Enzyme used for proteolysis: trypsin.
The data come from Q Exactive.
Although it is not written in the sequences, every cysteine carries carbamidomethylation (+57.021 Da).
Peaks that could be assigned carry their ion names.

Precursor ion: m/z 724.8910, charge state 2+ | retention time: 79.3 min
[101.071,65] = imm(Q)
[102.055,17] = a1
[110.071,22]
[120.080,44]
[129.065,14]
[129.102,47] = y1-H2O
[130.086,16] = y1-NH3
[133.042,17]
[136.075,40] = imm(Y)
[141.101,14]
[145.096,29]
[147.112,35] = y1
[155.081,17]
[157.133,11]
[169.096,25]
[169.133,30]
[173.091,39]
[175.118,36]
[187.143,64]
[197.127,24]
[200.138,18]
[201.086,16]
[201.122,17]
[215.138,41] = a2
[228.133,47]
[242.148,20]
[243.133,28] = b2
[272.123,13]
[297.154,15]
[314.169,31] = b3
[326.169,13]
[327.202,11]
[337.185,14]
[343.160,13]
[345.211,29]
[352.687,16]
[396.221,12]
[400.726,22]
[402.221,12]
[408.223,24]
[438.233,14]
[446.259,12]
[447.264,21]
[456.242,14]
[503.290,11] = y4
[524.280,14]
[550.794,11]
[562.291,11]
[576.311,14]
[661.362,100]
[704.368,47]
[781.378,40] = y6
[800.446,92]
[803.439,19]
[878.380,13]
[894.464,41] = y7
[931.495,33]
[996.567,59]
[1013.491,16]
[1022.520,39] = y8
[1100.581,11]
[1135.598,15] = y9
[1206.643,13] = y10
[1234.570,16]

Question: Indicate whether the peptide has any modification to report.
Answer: None to report.

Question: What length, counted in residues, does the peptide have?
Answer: Residue count: 12.

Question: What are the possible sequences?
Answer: ELALQIYDEARK, very strong, 99%

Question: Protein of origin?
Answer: RNA helicase (LOC115577141, A0A671UZI2), residues 342 to 353 (other genes whose proteins hold it: 1).

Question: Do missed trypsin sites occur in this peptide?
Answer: Yes, 1: after R11.

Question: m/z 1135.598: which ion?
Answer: m/z 1135.598 corresponds to y9, i.e. the last 9 residues (LQIYDEARK), charge 1+.

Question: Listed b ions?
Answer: b2 and b3.